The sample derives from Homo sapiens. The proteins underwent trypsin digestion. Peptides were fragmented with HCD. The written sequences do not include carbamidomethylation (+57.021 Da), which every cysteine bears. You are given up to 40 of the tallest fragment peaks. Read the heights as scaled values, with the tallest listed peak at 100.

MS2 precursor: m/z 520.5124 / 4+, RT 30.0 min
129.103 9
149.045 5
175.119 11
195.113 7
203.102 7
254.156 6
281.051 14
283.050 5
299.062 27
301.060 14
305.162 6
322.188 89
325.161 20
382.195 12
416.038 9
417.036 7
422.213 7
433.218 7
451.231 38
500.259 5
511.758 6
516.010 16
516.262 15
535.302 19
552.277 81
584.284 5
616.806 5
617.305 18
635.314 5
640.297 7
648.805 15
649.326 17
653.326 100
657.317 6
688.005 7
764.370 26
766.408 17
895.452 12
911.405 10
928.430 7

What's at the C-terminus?
Arginine (R)

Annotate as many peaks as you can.
m/z 175.119: y1
m/z 322.188: y2
m/z 451.231: y3
m/z 552.277: y4
m/z 653.326: y5
m/z 766.408: y6
m/z 895.452: y7
m/z 928.430: b8
m/z 657.317: b11++
m/z 305.162: y2-NH3
m/z 433.218: y3-H2O
m/z 635.314: y5-H2O
m/z 325.161: b3-NH3
m/z 422.213: b4-NH3
m/z 535.302: b5-NH3
m/z 382.195: b7-H2O++
m/z 911.405: b8-NH3
m/z 584.284: b10-NH3++
m/z 648.805: b11-NH3++
m/z 516.010: parent-H2O++++
m/z 203.102: int(TT)
m/z 516.262: parent-H2O++++ 13C

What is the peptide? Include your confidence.
#1 QGRPLNDM[Oxidation]KQELTTEFR - 99%

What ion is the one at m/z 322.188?
m/z 322.188 is y2: the last 2 residues (FR), charge 1+.